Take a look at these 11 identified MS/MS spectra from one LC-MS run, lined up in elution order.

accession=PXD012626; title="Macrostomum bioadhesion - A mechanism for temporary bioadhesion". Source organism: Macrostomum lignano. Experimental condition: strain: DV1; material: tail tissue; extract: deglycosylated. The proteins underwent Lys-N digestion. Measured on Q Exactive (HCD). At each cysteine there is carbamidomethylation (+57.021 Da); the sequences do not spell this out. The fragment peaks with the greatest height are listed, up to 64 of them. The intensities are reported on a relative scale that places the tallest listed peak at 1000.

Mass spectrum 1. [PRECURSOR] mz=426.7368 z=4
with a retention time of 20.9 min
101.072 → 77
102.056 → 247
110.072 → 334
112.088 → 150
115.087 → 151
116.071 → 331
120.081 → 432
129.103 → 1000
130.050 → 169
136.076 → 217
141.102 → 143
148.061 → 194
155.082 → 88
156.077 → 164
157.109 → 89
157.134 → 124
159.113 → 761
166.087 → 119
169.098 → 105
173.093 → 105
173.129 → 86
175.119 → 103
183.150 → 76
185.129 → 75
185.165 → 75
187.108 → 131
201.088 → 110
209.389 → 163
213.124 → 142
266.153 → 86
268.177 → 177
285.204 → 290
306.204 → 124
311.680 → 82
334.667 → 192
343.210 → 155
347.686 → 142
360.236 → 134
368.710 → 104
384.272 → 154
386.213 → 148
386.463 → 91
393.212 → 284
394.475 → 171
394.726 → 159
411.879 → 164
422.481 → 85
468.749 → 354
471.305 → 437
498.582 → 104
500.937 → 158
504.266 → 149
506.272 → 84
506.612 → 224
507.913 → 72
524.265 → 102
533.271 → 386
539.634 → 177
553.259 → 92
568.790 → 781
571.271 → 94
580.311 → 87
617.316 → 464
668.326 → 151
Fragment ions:
| m/z | ion |
|---|---|
| 102.056 | immonium E |
| 112.088 | immonium R-NH3 |
| 130.050 | y1-H2O |
| 136.076 | immonium Y |
| 148.061 | y1 |
| 159.113 | a2 |
| 169.098 | b2-H2O |
| 173.093 | internal AE-CO |
| 187.108 | b2 |
| 201.088 | internal AE |
| 285.204 | internal RK |
| 343.210 | b3 |
| 368.710 | y5++ |
| 384.272 | internal VRK |
| 411.879 | y10+++ |
| 422.481 | precursor-NH3++++ |
| 468.749 | y7++ |
| 471.305 | b4 |
| 506.612 | y12+++ |
| 524.265 | y8-H2O++ |
| 533.271 | y8++ |
| 539.634 | y13+++ |
| 568.790 | y9++ |
| 580.311 | y4 |
| 617.316 | y10++ |
Rank 1: SVRKPAEAERYRLE
ID confidence: very high, 99%
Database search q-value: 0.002; Termini: one end was not made by the enzyme

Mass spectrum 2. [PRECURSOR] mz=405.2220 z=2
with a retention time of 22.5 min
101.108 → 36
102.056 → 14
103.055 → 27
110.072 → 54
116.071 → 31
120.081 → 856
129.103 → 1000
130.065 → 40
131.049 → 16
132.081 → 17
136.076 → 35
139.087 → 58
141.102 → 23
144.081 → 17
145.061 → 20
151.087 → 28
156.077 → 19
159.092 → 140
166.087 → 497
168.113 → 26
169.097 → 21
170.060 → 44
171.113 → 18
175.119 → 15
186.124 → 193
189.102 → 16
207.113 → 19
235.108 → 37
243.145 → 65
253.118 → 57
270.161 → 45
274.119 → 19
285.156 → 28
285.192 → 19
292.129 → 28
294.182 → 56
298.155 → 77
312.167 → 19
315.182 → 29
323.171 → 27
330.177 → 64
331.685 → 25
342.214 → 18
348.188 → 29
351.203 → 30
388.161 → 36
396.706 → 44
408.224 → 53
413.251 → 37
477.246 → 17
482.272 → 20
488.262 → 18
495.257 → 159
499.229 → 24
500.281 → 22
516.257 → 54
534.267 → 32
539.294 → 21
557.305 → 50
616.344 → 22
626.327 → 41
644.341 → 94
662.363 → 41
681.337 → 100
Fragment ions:
| m/z | ion |
|---|---|
| 101.108 | a1 |
| 120.081 | immonium F |
| 145.061 | internal SG |
| 159.092 | immonium W |
| 166.087 | y1 |
| 186.124 | internal GK |
| 243.145 | internal GGK |
| 274.119 | internal WS |
| 294.182 | y2 |
| 298.155 | b2-NH3 |
| 315.182 | b2 |
| 330.177 | internal SGGK |
| 351.203 | y3 |
| 388.161 | internal WSGG |
| 396.706 | precursor-NH3++ |
| 408.224 | y4 |
| 477.246 | y5-H2O |
| 488.262 | a5 |
| 495.257 | y5 |
| 499.229 | b5-NH3 |
| 516.257 | b5 |
| 681.337 | y6 |
Rank 1: KWSGGKF
ID confidence: high, 90%
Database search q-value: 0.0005; Source protein: Uncharacterized protein (BOX15_Mlig011635g2, A0A267E785); Protein positions: 77-83; Termini: one end was not made by the enzyme

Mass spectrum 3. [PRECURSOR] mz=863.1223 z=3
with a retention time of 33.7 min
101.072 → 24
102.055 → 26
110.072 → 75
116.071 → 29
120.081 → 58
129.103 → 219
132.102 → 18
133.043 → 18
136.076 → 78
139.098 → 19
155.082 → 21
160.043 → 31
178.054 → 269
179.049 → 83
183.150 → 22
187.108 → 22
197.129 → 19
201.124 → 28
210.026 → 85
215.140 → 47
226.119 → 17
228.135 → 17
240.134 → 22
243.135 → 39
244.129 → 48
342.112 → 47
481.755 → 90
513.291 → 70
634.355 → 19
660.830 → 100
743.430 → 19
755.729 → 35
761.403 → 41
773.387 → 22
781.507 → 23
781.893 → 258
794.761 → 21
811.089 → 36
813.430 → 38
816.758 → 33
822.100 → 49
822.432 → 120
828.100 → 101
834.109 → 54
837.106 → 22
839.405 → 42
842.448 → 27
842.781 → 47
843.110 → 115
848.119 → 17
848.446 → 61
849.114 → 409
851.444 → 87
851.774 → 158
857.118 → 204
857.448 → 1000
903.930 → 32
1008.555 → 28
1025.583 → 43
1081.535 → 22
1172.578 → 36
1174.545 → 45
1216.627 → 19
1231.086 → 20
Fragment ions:
| m/z | ion |
|---|---|
| 101.072 | immonium Q |
| 102.055 | immonium E |
| 201.124 | internal VT |
| 215.140 | internal LE-CO |
| 243.135 | internal LE |
| 481.755 | y8++ |
| 513.291 | b8++ |
| 634.355 | b10++ |
| 660.830 | y11++ |
| 773.387 | y13-NH3++ |
| 781.507 | b6 |
| 781.893 | y13++ |
| 811.089 | y20+++ |
| 813.430 | b13++ |
| 839.405 | y14++ |
| 857.118 | precursor-H2O+++ |
| 857.448 | precursor-NH3+++ |
| 903.930 | y15++ |
| 1008.555 | b8-NH3 |
| 1025.583 | b8 |
| 1081.535 | y18++ |
Rank 1: RIRLLEEDLEQTESRRQEVTS
ID confidence: high, 90%
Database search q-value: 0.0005; Termini: one end was not made by the enzyme

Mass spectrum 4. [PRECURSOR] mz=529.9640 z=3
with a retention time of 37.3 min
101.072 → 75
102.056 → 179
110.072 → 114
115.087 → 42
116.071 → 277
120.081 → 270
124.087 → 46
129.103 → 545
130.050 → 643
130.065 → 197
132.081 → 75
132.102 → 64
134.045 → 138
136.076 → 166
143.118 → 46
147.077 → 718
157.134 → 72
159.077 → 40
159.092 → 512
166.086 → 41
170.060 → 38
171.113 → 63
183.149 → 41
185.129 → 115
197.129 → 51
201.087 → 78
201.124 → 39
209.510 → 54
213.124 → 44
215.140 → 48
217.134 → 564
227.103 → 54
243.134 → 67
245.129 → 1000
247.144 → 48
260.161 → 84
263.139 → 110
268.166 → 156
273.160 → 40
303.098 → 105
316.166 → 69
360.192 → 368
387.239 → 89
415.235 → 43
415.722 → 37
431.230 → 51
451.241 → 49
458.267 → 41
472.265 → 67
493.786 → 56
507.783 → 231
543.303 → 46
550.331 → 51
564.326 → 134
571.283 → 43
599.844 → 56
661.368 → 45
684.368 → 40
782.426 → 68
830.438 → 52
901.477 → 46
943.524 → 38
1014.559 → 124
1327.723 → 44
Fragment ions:
| m/z | ion |
|---|---|
| 101.072 | immonium Q |
| 102.056 | immonium E |
| 130.050 | y1-NH3 |
| 147.077 | y1 |
| 243.134 | y2-NH3 |
| 260.161 | y2 |
| 415.722 | b7++ |
| 472.265 | b8++ |
| 507.783 | b9++ |
| 564.326 | b10++ |
| 599.844 | b11++ |
| 684.368 | b6-NH3 |
| 830.438 | b7 |
| 943.524 | b8 |
| 1014.559 | b9 |
| 1327.723 | b12 |
Rank 1: KLDRSTEIALAEIQ via the M+1 peak
ID confidence: very high, 99%
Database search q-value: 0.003

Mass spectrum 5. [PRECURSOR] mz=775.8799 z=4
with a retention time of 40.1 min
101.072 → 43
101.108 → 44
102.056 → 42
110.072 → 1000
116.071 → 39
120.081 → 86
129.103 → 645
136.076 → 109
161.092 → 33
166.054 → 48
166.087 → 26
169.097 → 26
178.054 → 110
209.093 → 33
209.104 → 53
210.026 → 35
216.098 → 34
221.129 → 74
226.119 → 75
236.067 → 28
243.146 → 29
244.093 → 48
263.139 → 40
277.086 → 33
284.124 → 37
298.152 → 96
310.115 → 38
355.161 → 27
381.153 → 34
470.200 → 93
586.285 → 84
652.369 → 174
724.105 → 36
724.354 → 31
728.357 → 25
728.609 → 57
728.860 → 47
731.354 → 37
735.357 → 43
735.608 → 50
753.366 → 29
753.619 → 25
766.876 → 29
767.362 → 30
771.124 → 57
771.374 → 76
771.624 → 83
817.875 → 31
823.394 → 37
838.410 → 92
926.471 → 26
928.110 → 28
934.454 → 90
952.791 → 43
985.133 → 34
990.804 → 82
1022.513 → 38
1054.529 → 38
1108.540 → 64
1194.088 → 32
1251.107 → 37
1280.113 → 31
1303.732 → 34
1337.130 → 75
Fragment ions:
| m/z | ion |
|---|---|
| 101.072 | immonium Q |
| 101.108 | a1 |
| 102.056 | immonium E |
| 110.072 | immonium H |
| 136.076 | immonium Y |
| 161.092 | y2 |
| 209.104 | internal HA |
| 216.098 | internal NT |
| 226.119 | b2-NH3 |
| 243.146 | b2 |
| 244.093 | internal NE |
| 298.152 | y3 |
| 310.115 | internal GDH |
| 355.161 | b3-NH3 |
| 381.153 | internal GDHA |
| 470.200 | y5 |
| 586.285 | b5 |
| 771.124 | precursor-NH3++++ |
| 771.374 | precursor-NH3++++ isotope |
| 771.624 | precursor-NH3++++ 2nd isotope |
| 817.875 | b14++ |
| 838.410 | y23+++ |
| 934.454 | b25+++ |
| 952.791 | y26+++ |
| 990.804 | y27+++ |
Rank 1: KNEVDARNEAYENTLQQGRALLDGDHAA via the M+2 peak
ID confidence: high, 85%
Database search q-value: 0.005

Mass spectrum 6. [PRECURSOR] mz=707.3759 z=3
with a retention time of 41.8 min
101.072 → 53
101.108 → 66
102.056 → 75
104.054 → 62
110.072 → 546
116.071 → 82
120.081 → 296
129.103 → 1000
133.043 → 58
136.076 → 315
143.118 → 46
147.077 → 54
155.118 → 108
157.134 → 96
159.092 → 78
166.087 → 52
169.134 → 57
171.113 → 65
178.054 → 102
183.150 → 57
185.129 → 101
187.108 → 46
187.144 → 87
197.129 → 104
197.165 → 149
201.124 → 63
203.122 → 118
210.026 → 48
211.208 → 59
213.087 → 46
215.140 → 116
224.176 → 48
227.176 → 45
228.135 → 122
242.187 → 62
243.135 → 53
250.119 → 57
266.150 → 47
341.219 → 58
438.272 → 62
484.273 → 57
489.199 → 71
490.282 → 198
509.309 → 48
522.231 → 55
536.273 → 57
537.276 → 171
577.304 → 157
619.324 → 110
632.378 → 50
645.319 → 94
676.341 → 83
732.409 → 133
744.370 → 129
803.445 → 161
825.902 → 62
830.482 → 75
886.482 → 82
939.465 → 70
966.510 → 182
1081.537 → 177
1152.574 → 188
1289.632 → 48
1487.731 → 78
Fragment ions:
| m/z | ion |
|---|---|
| 101.108 | a1 |
| 102.056 | immonium E |
| 104.054 | immonium M |
| 110.072 | immonium H |
| 136.076 | immonium Y |
| 157.134 | internal AL-CO |
| 169.134 | b3-H2O++ |
| 185.129 | internal AL |
| 215.140 | internal LE-CO |
| 224.176 | b2-H2O |
| 227.176 | internal LL |
| 228.135 | internal LN |
| 242.187 | b2 |
| 243.135 | internal LE |
| 341.219 | internal LLN |
| 484.273 | b8++ |
| 490.282 | y4 |
| 522.231 | internal PTHAD |
| 577.304 | b10++ |
| 619.324 | y5 |
| 632.378 | b5 |
| 645.319 | y11++ |
| 732.409 | y6 |
| 744.370 | y13++ |
| 803.445 | y7 |
| 825.902 | y14++ |
| 830.482 | b7 |
| 939.465 | y16++ |
| 966.510 | y8 |
| 1081.537 | y9 |
| 1152.574 | y10 |
| 1289.632 | y11 |
| 1487.731 | y13 |
Rank 1: KLLNYPTHADYALELRMA via the M+1 peak
ID confidence: very high, 99%
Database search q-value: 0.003

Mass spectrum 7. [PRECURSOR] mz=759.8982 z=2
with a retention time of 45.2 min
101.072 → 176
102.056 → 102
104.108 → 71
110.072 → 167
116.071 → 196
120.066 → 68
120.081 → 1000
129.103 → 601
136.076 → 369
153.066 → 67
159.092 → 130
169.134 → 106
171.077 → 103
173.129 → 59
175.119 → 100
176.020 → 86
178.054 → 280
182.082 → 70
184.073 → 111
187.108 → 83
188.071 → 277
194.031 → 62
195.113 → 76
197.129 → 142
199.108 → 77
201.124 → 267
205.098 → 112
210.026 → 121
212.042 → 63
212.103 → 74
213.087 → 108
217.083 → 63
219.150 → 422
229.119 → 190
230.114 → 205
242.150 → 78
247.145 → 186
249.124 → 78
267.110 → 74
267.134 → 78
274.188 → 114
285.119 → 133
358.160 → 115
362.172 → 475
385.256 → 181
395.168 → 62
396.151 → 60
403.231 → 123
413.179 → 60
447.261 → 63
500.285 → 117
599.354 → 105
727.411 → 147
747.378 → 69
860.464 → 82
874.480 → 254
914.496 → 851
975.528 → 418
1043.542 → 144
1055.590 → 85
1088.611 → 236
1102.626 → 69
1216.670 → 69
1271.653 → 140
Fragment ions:
| m/z | ion |
|---|---|
| 101.072 | immonium Q |
| 116.071 | y1 |
| 120.081 | immonium F |
| 184.073 | b3-H2O |
| 285.119 | b4-H2O |
| 385.256 | y3 |
| 413.179 | b5-H2O |
| 500.285 | y4 |
| 599.354 | y5 |
| 727.411 | y6 |
| 874.480 | y7 |
| 975.528 | y8 |
| 1088.611 | y9 |
| 1216.670 | y10 |
Rank 1: GGSTQLTFQVDRLP
ID confidence: very high, 99%
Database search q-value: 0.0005; Termini: one end was not made by the enzyme

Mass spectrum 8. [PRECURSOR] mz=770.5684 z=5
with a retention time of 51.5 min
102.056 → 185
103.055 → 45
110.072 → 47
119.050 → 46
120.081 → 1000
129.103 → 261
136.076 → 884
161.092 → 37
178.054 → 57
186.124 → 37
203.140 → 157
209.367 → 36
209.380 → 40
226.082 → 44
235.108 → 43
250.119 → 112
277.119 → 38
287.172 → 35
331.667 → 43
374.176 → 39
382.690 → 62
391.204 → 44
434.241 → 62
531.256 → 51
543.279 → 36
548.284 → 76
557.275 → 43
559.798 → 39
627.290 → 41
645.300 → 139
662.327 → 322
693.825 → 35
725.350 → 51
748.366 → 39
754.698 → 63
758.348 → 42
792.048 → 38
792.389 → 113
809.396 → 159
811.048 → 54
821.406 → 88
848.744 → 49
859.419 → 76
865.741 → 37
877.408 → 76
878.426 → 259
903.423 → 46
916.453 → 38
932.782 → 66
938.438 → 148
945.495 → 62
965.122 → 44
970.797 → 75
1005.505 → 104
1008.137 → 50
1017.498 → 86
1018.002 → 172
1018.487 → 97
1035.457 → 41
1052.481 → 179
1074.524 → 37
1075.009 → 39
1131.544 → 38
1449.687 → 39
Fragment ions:
| m/z | ion |
|---|---|
| 102.056 | immonium E |
| 110.072 | immonium H |
| 120.081 | immonium F |
| 136.076 | immonium Y |
| 186.124 | b2 |
| 203.140 | y2 |
| 235.108 | internal YA |
| 277.119 | internal FE |
| 287.172 | b3 |
| 331.667 | b6++ |
| 434.241 | b4 |
| 531.256 | b5-NH3 |
| 548.284 | b5 |
| 559.798 | y9++ |
| 645.300 | b6-NH3 |
| 662.327 | b6 |
| 725.350 | y12++ |
| 748.366 | y6 |
| 754.698 | y19+++ |
| 792.389 | y20+++ |
| 809.396 | b7 |
| 821.406 | y21+++ |
| 859.419 | y22+++ |
| 877.408 | y7 |
| 878.426 | y23+++ |
| 932.782 | y24+++ |
| 938.438 | b8 |
| 970.797 | y25+++ |
| 1005.505 | y8 |
| 1017.498 | y17++ |
| 1018.002 | y17++ isotope |
| 1035.457 | b9-NH3 |
| 1052.481 | b9 |
| 1075.009 | y18++ |
| 1131.544 | y19++ |
| 1449.687 | y12 |
Rank 1: KGTFNNFENYGNSLLDRGHYASDEIKERMEELA via the M+1 peak
ID confidence: very high, 98%
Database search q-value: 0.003

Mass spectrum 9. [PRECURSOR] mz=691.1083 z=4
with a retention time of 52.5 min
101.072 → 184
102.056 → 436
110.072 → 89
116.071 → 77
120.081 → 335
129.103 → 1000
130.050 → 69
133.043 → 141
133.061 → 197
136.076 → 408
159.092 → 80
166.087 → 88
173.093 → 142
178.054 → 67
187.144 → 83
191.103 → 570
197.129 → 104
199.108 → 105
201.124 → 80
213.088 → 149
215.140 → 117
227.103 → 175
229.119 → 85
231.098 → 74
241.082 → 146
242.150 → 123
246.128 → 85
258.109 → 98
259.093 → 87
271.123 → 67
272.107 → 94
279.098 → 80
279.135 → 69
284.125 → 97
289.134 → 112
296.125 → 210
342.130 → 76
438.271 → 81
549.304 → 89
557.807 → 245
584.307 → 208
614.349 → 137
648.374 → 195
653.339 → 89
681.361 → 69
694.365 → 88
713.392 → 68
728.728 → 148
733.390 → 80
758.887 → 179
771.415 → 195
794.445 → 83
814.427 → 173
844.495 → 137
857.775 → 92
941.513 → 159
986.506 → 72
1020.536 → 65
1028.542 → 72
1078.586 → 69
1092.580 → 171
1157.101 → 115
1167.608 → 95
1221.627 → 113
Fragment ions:
| m/z | ion |
|---|---|
| 101.072 | immonium Q |
| 102.056 | immonium E |
| 133.043 | immonium C(cam) |
| 173.093 | y2-H2O |
| 191.103 | y2 |
| 271.123 | b2-H2O |
| 272.107 | b2-NH3 |
| 289.134 | b2 |
| 557.807 | b10++ |
| 614.349 | b11++ |
| 653.339 | b17+++ |
| 694.365 | b12++ |
| 728.728 | b19+++ |
| 758.887 | b13++ |
| 771.415 | b20+++ |
| 814.427 | b21+++ |
| 941.513 | y8-H2O |
| 1092.580 | b19++ |
Rank 1: KCISGARILDLCELGDRLIQEETA via the M+1 peak
ID confidence: high, 90%
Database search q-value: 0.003

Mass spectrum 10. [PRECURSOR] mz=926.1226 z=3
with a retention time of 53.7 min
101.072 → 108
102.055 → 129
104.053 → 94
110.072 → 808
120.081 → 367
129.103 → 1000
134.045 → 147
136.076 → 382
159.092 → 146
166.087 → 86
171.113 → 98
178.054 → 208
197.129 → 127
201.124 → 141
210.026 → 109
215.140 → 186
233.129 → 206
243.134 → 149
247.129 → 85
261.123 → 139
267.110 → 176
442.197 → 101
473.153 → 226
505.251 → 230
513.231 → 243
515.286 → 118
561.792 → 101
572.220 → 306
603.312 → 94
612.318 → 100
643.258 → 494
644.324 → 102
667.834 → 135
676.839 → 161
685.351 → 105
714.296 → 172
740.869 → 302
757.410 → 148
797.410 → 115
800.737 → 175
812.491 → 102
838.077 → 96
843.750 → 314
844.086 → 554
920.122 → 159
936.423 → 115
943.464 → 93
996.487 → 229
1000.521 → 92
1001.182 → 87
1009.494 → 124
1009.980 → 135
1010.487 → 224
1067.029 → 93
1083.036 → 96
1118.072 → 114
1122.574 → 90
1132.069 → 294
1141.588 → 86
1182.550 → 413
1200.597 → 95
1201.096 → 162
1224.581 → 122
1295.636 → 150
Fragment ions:
| m/z | ion |
|---|---|
| 101.072 | immonium Q |
| 102.055 | immonium E |
| 110.072 | immonium H |
| 134.045 | y1 |
| 247.129 | y2 |
| 505.251 | b9++ |
| 513.231 | y4 |
| 515.286 | b5 |
| 561.792 | b10++ |
| 603.312 | b11-H2O++ |
| 612.318 | b11++ |
| 644.324 | b6 |
| 667.834 | b12-H2O++ |
| 676.839 | b12++ |
| 740.869 | b13++ |
| 757.410 | b7 |
| 797.410 | b14++ |
| 920.122 | precursor-NH3+++ |
| 996.487 | y9 |
| 1009.494 | b9 |
| 1009.980 | y18++ |
| 1010.487 | y18++ isotope |
| 1122.574 | b10 |
| 1132.069 | b21++ |
| 1182.550 | y11 |
| 1200.597 | b22++ |
| 1201.096 | b22++ isotope |
| 1295.636 | y12 |
Rank 1: KSLADEIHDLTEQLGEGGRNVHEID via the M+1 peak
ID confidence: very high, 99%
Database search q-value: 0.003

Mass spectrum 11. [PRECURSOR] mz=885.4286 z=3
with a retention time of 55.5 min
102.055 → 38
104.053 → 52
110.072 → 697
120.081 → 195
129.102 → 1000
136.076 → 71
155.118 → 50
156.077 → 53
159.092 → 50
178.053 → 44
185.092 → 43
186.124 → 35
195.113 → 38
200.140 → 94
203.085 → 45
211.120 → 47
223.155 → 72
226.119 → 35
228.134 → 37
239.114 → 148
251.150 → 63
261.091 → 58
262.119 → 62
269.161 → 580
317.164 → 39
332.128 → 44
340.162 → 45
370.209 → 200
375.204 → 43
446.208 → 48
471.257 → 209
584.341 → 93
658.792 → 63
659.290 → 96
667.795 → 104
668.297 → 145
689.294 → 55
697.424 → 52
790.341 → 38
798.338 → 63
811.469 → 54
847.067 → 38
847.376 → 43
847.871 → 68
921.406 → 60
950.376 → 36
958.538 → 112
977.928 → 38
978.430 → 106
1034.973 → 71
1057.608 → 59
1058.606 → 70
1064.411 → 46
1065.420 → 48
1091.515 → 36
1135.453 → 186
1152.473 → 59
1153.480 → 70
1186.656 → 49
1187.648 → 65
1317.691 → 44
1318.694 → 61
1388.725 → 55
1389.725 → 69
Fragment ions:
| m/z | ion |
|---|---|
| 102.055 | immonium E |
| 104.053 | immonium M |
| 110.072 | immonium H |
| 120.081 | immonium F |
| 186.124 | b2 |
| 200.140 | internal AK |
| 203.085 | internal AM |
| 211.120 | internal TH-CO |
| 228.134 | internal NL |
| 239.114 | internal TH |
| 251.150 | y2-H2O |
| 261.091 | internal ME |
| 262.119 | internal FN |
| 269.161 | y2 |
| 317.164 | b3 |
| 332.128 | internal AME |
| 340.162 | internal TTH |
| 370.209 | y3 |
| 375.204 | internal FNL |
| 446.208 | b4 |
| 471.257 | y4 |
| 584.341 | y5 |
| 658.792 | b13-H2O++ |
| 659.290 | b13-H2O++ isotope |
| 667.795 | b13++ |
| 668.297 | b13++ isotope |
| 689.294 | b6 |
| 697.424 | y6 |
| 790.341 | b7 |
| 811.469 | y7 |
| 847.376 | b16++ |
| 847.871 | b16++ isotope |
| 950.376 | b8 |
| 958.538 | y8 |
| 977.928 | b18++ |
| 978.430 | b18++ isotope |
| 1057.608 | y9 |
| 1058.606 | y9 isotope |
| 1064.411 | b10 |
| 1065.420 | b10 isotope |
| 1135.453 | b11 |
| 1186.656 | y10 |
| 1317.691 | y11 |
| 1318.694 | y11 isotope |
| 1388.725 | y12 |
| 1389.725 | y12 isotope |
Rank 1: KGMENETCGGAKAMEVFNLLTTHI via the M+3 peak
ID confidence: very high, 99%